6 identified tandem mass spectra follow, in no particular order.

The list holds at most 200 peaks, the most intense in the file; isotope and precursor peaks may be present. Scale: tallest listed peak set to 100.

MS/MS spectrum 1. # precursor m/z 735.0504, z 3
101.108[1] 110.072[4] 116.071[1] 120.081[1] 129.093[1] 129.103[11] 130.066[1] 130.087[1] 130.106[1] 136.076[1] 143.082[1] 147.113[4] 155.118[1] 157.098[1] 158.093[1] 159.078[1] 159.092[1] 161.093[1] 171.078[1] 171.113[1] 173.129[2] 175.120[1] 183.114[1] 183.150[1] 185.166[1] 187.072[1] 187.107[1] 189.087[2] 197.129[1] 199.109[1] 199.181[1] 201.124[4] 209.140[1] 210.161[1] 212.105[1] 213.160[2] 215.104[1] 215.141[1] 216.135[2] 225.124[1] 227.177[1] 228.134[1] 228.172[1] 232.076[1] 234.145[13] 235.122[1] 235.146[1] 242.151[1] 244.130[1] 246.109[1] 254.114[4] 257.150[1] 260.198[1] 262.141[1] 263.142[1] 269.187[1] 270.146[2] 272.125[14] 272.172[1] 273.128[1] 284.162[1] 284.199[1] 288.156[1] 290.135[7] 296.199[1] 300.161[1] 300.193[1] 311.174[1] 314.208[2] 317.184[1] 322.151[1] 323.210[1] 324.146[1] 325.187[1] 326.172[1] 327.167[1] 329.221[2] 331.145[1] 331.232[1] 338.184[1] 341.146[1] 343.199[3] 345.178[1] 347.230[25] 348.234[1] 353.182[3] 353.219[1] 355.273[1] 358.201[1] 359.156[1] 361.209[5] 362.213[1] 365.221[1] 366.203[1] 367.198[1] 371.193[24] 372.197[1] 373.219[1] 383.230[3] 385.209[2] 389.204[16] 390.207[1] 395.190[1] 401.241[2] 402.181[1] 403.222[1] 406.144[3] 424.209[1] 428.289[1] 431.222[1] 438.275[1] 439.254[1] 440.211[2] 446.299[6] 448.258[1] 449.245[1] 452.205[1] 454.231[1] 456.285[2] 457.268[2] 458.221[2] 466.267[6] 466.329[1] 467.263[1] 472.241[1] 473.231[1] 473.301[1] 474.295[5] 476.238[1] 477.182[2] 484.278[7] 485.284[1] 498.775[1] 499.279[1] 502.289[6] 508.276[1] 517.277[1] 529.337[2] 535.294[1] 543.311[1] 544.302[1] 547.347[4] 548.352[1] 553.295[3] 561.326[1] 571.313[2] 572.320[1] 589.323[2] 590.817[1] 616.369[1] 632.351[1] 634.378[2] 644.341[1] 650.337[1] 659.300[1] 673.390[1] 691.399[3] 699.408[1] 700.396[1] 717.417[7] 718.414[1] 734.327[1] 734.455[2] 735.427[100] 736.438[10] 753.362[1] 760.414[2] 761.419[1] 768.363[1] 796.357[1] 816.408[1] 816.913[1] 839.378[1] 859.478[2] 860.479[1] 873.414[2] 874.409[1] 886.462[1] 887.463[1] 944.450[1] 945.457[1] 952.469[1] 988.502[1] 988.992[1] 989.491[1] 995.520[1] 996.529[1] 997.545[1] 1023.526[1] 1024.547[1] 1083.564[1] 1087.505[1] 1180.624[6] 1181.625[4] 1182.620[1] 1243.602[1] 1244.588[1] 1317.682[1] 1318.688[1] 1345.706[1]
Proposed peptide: KVAC[Carbamidomethyl]IGAWHPSHVQWTVAR (prob. 90%)
Modified residues: carbamidomethylation on C4 | Explained intensity: 8% | Organism: Neurospora crassa
Labelled peaks: 1180.624 y10, 110.072 Imm-H, 1181.625 y10 M+1, 760.414 y6, 859.478 y7, 944.450 y16-NH3(2+), 175.120 y1, 988.502 y17(2+), 1182.620 y10 M+2, 590.817 y10(2+), 632.351 y5, 650.337 y11-H2O(2+), 498.775 y8(2+), 1317.682 y11, 159.092 Imm-W, 996.529 y8, 1083.564 y9, 816.913 y14(2+) M+1, 816.408 y14(2+), 1023.526 b9, 499.279 y8(2+) M+1, 1318.688 y11 M+1, 860.479 y7 M+1, 995.520 a9, 761.419 y6 M+1, 886.462 b8, 228.172 b2, 101.108 a1, 210.161 b2-H2O, 887.463 b8 M+1, 158.093 y1-NH3, 700.396 b7

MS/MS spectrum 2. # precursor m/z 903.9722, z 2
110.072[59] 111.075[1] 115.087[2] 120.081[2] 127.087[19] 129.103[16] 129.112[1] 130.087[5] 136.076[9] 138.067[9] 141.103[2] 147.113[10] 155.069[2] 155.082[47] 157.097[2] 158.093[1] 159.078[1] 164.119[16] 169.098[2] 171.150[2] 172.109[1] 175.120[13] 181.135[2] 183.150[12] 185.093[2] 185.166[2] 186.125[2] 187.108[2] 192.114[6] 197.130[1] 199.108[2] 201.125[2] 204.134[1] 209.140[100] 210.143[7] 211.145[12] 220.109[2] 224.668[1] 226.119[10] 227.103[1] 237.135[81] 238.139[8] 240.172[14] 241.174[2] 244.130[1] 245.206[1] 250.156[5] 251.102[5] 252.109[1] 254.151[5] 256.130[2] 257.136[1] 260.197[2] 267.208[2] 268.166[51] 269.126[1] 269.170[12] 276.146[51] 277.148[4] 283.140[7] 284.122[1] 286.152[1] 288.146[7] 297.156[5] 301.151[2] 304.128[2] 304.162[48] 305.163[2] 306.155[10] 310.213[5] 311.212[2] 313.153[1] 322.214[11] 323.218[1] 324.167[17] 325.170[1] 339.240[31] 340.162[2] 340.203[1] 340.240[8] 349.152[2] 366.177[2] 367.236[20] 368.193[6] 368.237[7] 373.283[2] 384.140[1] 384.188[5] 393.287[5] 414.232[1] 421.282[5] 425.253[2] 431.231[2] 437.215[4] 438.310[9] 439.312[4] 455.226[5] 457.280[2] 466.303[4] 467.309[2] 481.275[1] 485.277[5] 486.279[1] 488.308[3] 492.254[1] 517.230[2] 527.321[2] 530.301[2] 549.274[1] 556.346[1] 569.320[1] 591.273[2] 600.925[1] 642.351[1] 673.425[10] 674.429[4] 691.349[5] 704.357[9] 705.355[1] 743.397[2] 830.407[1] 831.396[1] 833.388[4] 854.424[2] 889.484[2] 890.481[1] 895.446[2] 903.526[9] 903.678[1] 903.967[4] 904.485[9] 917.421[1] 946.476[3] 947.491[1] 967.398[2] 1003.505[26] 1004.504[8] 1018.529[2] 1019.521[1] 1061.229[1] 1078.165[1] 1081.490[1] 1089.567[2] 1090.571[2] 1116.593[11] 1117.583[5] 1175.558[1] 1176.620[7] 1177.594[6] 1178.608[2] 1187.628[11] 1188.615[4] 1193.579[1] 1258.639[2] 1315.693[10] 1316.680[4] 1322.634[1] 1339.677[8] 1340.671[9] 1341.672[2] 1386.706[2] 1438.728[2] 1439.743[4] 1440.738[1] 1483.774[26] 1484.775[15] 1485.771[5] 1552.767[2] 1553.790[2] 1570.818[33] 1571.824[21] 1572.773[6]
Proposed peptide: HVSPAGAAIGLELTADER (prob. 99%)
Modified residues: none | Explained intensity: 48% | Organism: Neurospora crassa
Labelled peaks: 209.140 a2, 237.135 b2, 110.072 Imm-H, 304.162 y2, 1570.818 y16, 1003.505 y9, 1483.774 y15, 1571.824 y16 M+1, 324.167 b3, 1484.775 y15 M+1, 175.120 y1, 1116.593 y10, 1187.628 y11, 1315.693 y13, 306.155 b3-H2O, 226.119 internal PAG, 704.357 y6, 1004.504 y9 M+1, 238.139 b2 M+1, 210.143 a2 M+1, 368.193 internal PAGAA, 691.349 b8, 1485.771 y15 M+2, 297.156 internal PAGA, 833.388 y7, 903.967 prec(2+), 946.476 y8, 169.098 internal PA, 1386.706 y14, 591.273 y5, 1258.639 y12, 895.446 prec-NH3(2+), 1552.767 y16-H2O, 305.163 y2 M+1, 141.103 internal PA-CO, 1553.790 y16-NH3, 187.108 internal VS, 743.397 b16-H2O(2+), 185.093 internal SP, 157.097 internal SP-CO, 431.231 b10(2+), 256.130 internal SPA, 325.170 b3 M+1, 705.355 y6 M+1, 481.275 internal PAGAAI, 129.112 Imm-R, 313.153 internal SPAG, 549.274 b6, 492.254 b5, 111.075 Imm-H M+1, 158.093 y1-NH3, 286.152 y2-H2O

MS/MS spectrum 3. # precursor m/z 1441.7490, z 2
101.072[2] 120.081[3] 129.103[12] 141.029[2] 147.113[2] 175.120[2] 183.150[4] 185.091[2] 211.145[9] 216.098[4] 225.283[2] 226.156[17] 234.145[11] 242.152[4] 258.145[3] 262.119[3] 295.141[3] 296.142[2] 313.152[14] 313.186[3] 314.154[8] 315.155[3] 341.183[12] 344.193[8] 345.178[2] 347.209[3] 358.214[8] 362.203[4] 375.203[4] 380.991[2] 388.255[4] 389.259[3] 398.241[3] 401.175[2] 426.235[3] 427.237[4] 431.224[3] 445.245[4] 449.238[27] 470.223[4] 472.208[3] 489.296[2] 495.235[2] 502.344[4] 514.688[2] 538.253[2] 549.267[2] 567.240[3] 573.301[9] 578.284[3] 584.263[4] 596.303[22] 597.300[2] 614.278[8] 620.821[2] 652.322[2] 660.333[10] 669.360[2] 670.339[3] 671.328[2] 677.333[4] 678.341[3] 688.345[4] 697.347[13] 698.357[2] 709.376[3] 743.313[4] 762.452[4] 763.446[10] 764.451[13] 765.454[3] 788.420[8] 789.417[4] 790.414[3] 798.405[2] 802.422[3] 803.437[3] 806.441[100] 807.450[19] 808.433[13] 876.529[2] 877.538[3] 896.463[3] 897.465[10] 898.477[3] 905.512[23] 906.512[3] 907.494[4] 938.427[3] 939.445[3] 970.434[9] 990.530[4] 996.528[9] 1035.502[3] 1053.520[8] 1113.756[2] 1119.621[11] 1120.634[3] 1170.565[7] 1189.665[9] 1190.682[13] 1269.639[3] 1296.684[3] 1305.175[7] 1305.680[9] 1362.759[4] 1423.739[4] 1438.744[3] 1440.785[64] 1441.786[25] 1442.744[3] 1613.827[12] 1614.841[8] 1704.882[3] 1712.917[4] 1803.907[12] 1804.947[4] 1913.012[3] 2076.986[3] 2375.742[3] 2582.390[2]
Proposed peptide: GTDPKDENITVVGGHSGVTIVPLFSQSK (prob. 99%)
Modified residues: none | Explained intensity: 53% | Organism: Neurospora crassa
Labelled peaks: 806.441 y7, 449.238 y4, 905.512 y8, 596.303 y5, 807.450 y7 M+1, 226.156 internal PK, 697.347 internal PKDENI, 129.103 y1-H2O, 341.183 internal DPK, 1119.621 y10, 234.145 y2, 660.333 internal PLFSQS, 1305.680 y25(2+) M+1, 573.301 internal PLFSQ, 970.434 b9, 211.145 internal PL, 788.420 y7-H2O, 358.214 internal PLF, 344.193 y3-H2O, 614.278 b6, 1305.175 y25(2+), 1170.565 b11, 362.203 y3, 1712.917 y17, 584.263 internal PKDEN, 789.417 y7-H2O M+1, 1362.759 y13, 445.245 internal PLFS, 216.098 internal SQ, 183.150 internal PL-CO, 743.313 b7, 470.223 internal PKDE, 258.145 internal GVT, 790.414 y7-H2O M+2, 709.376 y6, 1913.012 y19, 1269.639 b12, 906.512 y8 M+1, 120.081 Imm-F, 1120.634 y10 M+1, 578.284 y5-H2O, 1296.684 y25-NH3(2+), 313.186 internal VVGG, 431.224 y4-H2O, 345.178 y3-NH3, 101.072 Imm-Q, 147.113 y1

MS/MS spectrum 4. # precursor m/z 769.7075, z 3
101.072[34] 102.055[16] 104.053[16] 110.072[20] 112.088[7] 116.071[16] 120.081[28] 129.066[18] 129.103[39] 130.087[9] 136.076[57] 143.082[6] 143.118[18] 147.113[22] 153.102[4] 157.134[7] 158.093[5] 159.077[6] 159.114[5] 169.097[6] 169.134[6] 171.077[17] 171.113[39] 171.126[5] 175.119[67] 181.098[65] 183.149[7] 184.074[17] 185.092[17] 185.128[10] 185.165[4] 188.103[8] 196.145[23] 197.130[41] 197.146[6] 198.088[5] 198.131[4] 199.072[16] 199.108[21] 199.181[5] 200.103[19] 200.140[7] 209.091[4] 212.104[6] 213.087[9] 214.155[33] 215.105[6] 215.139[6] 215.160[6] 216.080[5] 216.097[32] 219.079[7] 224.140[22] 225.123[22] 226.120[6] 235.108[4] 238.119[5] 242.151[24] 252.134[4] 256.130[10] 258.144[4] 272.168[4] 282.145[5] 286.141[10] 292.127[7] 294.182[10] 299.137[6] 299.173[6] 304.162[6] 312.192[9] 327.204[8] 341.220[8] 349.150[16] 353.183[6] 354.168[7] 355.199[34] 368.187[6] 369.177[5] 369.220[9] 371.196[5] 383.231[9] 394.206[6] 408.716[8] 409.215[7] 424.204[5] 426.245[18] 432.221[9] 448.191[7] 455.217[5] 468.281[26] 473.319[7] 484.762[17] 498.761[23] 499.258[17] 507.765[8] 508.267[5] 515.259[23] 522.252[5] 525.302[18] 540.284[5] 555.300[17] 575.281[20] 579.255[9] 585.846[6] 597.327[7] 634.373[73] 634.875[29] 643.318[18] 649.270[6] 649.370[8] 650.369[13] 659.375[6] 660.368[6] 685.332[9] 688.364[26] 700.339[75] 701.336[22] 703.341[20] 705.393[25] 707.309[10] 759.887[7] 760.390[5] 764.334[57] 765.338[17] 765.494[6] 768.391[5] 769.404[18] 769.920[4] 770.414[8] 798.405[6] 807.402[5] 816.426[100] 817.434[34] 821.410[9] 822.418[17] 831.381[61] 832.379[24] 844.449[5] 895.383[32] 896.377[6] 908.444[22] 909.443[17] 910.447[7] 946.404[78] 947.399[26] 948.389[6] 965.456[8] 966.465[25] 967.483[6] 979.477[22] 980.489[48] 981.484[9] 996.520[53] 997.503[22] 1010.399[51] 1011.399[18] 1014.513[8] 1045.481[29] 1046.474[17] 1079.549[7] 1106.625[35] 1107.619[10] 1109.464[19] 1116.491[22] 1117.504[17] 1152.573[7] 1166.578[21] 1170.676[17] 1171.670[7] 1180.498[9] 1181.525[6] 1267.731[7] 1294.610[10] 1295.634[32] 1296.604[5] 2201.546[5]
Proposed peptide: IPSAVGYQPTLAVDMGQM[Oxidation]QER (prob. 99%)
Modified residues: oxidation on M18 | Explained intensity: 42% | Organism: Neurospora crassa
Labelled peaks: 816.426 b8, 946.404 y8-CH4SO, 700.339 y6-CH4SO, 175.119 y1, 831.381 y7-CH4SO, 136.076 Imm-Y, 764.334 y6, 996.520 b10-H2O, 1010.399 y8, 355.199 internal PSAV, 817.434 b8 M+1, 101.072 Imm-Q, 895.383 y7, 468.281 b5, 688.364 b7, 947.399 y8-CH4SO M+1, 832.379 y7-CH4SO M+1, 515.259 y4-CH4SO, 997.503 b10-NH3, 701.336 y6-CH4SO M+1, 575.281 internal PSAVGY, 1109.464 y9, 643.318 y5-CH4SO, 1011.399 y8 M+1, 525.302 b6, 765.338 y6 M+1, 102.055 Imm-E, 104.053 Imm-M, 349.150 internal GYQ, 707.309 y5, 256.130 internal PSA, 286.141 internal AVD, 294.182 internal PTL-H2O, 1180.498 y10, 432.221 y3, 312.192 internal PTL, 383.231 internal PTLA, 579.255 y4, 1014.513 b10, 448.191 y7(2+), 597.327 internal PTLAVD, 112.088 Imm-R-NH3, 183.149 a2, 304.162 y2, 660.368 a7, 798.405 b8-H2O, 158.093 y1-NH3, 238.119 internal PSA-H2O, 258.144 internal SAV

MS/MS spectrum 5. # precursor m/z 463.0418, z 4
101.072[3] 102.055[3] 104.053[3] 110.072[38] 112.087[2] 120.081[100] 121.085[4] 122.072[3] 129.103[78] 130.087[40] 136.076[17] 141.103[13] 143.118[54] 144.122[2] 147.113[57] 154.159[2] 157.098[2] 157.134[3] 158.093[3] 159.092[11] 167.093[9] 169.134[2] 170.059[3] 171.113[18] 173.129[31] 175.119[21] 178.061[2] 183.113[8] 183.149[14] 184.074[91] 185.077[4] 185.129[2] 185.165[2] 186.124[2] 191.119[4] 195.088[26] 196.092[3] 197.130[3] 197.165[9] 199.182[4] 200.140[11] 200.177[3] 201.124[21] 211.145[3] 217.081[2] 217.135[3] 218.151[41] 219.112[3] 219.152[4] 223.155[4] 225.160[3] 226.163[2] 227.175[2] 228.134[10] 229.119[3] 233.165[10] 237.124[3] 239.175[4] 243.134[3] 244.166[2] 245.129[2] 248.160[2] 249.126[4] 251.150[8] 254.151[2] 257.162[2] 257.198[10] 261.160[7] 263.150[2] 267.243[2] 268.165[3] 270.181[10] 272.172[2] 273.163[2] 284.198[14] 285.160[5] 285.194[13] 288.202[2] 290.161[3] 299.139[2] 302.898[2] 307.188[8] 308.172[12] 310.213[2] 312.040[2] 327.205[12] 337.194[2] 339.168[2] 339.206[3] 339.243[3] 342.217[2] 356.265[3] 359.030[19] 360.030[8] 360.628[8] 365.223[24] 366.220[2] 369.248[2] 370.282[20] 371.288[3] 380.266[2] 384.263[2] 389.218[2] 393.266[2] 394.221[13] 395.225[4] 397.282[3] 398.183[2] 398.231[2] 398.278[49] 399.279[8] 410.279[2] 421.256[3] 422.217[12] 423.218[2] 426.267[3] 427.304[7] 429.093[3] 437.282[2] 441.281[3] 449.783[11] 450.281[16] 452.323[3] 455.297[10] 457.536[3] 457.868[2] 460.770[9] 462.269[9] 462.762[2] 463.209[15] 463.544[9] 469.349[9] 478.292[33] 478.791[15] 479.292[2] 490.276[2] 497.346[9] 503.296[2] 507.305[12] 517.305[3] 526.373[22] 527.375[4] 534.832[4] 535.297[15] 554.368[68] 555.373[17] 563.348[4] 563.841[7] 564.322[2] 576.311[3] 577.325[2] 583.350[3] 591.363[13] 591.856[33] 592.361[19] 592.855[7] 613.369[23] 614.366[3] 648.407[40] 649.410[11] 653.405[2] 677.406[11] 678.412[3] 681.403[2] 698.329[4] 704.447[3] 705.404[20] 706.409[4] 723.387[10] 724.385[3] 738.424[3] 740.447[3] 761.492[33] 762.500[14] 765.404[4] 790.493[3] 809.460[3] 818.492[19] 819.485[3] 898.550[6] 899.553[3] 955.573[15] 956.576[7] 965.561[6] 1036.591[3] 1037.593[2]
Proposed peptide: KVGIVGLGGIGHLGLLFAK (prob. 99%)
Modified residues: none | Explained intensity: 61% | Organism: Neurospora crassa
Labelled peaks: 120.081 Imm-F, 129.103 y1-H2O, 554.368 b6, 147.113 y1, 143.118 internal GI-CO, 398.278 b4, 218.151 y2, 648.407 y6, 130.087 y1-NH3, 110.072 Imm-H, 478.292 y9(2+), 591.856 y12(2+), 761.492 y7, 195.088 internal GH, 365.223 y3, 526.373 a6, 201.124 y2-NH3, 370.282 a4, 592.361 y12(2+) M+1, 171.113 internal GI, 555.373 b6 M+1, 478.791 y9(2+) M+1, 955.573 y9, 284.198 internal LGL, 762.500 y7 M+1, 285.194 b3, 327.205 internal GIVG, 308.172 internal IGH, 449.783 y8(2+), 649.410 y6 M+1, 200.140 y2-H2O, 257.198 a3, 228.134 internal GLG, 270.181 internal VGI, 233.165 internal LF-CO, 497.346 b5, 469.349 a5, 167.093 internal GH-CO, 399.279 b4 M+1, 251.150 internal HL, 183.113 y3(2+), 956.576 y9 M+1, 261.160 internal LF, 898.550 y8, 527.375 a6 M+1, 219.152 y2 M+1, 563.348 y11(2+), 121.085 Imm-F M+1, 199.182 internal LL-CO, 191.119 internal FA-CO, 534.832 y10(2+), 223.155 internal HL-CO, 200.177 a2, 583.350 y12-NH3(2+), 211.145 b2-NH3, 899.553 y8 M+1, 421.256 internal IGHL, 219.112 internal FA, 397.282 internal LGLL, 371.288 a4 M+1, 196.092 internal GH M+1, 268.165 b3-NH3, 144.122 internal GI-CO M+1, 380.266 b4-H2O, 227.175 internal LL, 479.292 y9(2+) M+2, 157.098 internal VG, 369.248 internal VGIV

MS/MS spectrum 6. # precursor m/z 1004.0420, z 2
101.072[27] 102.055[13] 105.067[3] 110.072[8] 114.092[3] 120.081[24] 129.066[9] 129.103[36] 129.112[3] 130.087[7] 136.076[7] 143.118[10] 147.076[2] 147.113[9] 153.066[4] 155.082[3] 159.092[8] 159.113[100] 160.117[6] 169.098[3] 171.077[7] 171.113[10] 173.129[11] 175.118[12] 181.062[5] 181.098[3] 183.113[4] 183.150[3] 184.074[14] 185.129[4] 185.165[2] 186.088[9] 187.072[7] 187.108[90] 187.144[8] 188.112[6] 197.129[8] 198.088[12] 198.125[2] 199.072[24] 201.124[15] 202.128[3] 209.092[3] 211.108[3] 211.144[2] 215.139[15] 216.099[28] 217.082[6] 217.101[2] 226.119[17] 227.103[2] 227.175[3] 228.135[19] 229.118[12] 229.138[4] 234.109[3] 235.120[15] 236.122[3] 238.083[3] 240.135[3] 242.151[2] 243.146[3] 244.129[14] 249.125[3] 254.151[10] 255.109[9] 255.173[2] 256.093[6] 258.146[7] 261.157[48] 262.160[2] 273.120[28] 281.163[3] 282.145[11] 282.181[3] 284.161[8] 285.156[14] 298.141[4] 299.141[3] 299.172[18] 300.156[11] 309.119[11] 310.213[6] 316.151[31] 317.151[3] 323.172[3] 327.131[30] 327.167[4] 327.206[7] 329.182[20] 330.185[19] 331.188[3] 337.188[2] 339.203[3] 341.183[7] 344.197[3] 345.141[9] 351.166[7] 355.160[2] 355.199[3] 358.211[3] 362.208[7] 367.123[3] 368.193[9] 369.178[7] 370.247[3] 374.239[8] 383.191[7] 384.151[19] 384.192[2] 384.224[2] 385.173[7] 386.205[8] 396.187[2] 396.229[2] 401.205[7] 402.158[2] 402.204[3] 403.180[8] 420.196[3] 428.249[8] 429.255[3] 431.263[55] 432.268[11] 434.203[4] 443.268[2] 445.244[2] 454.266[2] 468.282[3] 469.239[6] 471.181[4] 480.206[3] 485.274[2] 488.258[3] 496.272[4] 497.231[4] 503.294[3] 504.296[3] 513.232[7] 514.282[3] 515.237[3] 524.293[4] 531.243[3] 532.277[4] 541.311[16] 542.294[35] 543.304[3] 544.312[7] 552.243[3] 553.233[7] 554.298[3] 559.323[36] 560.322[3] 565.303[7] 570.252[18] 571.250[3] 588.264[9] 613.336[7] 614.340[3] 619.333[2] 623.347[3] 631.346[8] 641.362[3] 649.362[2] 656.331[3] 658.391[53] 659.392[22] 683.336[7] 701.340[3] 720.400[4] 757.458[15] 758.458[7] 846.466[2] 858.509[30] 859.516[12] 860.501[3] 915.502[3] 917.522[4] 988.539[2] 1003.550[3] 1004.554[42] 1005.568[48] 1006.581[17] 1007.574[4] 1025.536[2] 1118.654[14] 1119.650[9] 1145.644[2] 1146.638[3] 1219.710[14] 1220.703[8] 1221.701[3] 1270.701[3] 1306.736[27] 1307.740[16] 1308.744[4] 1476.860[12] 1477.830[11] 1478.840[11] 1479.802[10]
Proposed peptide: SVESQGLSTLFTVVQGLNK (prob. 99%)
Modified residues: none | Explained intensity: 65% | Organism: Neurospora crassa
Labelled peaks: 159.113 a2, 187.108 b2, 431.263 y4, 658.391 y6, 261.157 y2, 129.103 y1-H2O, 559.323 y5, 542.294 y5-NH3, 316.151 b3, 327.131 internal ESQ-H2O, 858.509 y8, 273.120 internal SQG, 216.099 internal SQ, 101.072 Imm-Q, 1306.736 y12, 120.081 Imm-F, 199.072 internal ES-H2O, 659.392 y6 M+1, 228.135 internal VQ, 299.172 internal QGL, 570.252 b6-H2O, 1307.740 y12 M+1, 215.139 internal TL, 757.458 y7, 201.124 internal LS, 285.156 internal VQG, 1219.710 y11, 244.129 y2-NH3, 1118.654 y10, 102.055 Imm-E, 229.118 internal VE, 859.516 y8 M+1, 1476.860 y14, 198.088 internal SQ-H2O, 432.268 y4 M+1, 173.129 internal LS-CO, 143.118 internal GL-CO, 171.113 internal GL, 1119.650 y10 M+1, 345.141 internal ESQ, 255.109 internal SQG-H2O, 588.264 b6, 186.088 internal QG, 147.113 y1, 187.144 internal TL-CO, 374.239 y3, 386.205 internal SQGL, 197.129 internal TL-H2O, 403.180 b4, 428.249 internal TVVQ, 1220.703 y11 M+1, 683.336 b7-H2O, 258.146 internal GLS, 513.232 b5-H2O, 385.173 b4-H2O, 362.208 internal TLF, 758.458 y7 M+1, 130.087 y1-NH3, 327.206 internal VVQ, 160.117 a2 M+1, 188.112 b2 M+1, 217.082 internal ES, 229.138 internal VQ M+1, 298.141 b3-H2O, 1308.744 y12 M+2, 183.113 internal LS-H2O, 243.146 y2-H2O, 317.151 b3 M+1, 701.340 b7, 211.108 internal VE-H2O, 560.322 y5 M+1, 344.197 internal TLF-H2O, 503.294 y9(2+), 641.362 y6-NH3, 429.255 internal TVVQ M+1, 249.125 internal FT, 571.250 b6-H2O M+1, 169.098 b2-H2O, 1221.701 y11 M+2, 531.243 b5, 240.135 internal GLS-H2O, 202.128 internal LS M+1, 846.466 y16(2+), 988.539 y9-NH3, 262.160 y2 M+1, 217.101 internal SQ M+1, 384.224 internal VVQG

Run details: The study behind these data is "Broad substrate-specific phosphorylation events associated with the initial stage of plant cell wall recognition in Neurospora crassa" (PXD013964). The biological material was derived from Neurospora crassa. Recorded for this sample: strain: FGSC 2489; genotype: wild type; medium: Vogel's salts, pre-grown on 2% sucrose; treatment: cellobiose; dose: 0.5%; time: 2 minute. The peptides come from proteins digested with trypsin. Acquisition was done on Q Exactive.